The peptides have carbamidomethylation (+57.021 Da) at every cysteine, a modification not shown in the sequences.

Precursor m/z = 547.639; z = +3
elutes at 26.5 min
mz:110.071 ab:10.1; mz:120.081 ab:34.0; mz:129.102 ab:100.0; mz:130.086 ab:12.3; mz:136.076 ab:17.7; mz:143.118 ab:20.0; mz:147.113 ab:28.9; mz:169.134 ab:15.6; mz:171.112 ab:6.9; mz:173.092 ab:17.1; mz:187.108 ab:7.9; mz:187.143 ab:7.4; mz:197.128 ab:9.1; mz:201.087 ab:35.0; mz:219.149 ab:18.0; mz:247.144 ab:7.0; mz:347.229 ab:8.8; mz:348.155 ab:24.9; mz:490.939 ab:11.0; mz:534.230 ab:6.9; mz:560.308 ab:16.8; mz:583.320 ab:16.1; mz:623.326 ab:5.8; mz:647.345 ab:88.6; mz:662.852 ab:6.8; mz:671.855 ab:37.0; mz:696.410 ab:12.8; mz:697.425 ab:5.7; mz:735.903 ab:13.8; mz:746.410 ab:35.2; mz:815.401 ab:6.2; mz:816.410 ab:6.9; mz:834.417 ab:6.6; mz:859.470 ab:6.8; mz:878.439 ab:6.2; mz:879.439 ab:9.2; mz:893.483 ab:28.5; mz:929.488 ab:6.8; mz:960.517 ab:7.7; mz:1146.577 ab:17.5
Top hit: AVKPVGETYIHEGLK
Reliability: almost certain, 99%
Calculated monoisotopic mass: 1639.8934 Da | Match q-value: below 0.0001 | Order not shown by the fragments: A1-V2, G6-E7, H11-E12, G13-L14
Labelled peaks: imm. H (110.071); y1-H2O (129.102); y1-NH3 (130.086); imm. Y (136.076); a2 (143.118); y1 (147.113); b2 (171.112); y13+++ (490.939); y5 (583.320); y11++ (623.326); b12++ (662.852); y12++ (671.855); y6 (696.410); y13++ (735.903); y7 (859.470); y8 (960.517); y10 (1146.577)

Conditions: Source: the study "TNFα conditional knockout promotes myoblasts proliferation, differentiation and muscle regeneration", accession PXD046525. Material from Mus musculus was analysed. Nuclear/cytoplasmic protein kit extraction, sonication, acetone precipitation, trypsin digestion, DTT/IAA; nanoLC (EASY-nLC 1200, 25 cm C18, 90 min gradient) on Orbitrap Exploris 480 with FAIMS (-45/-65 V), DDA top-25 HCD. Conditions of this sample: material: primary myoblasts; genotype: floxed control (Tnf flox); time: 2 days differentiation; extract: cytoplasmic protein fraction. The protease used was trypsin. Recorded with HCD fragmentation (instrument: Orbitrap Exploris 480).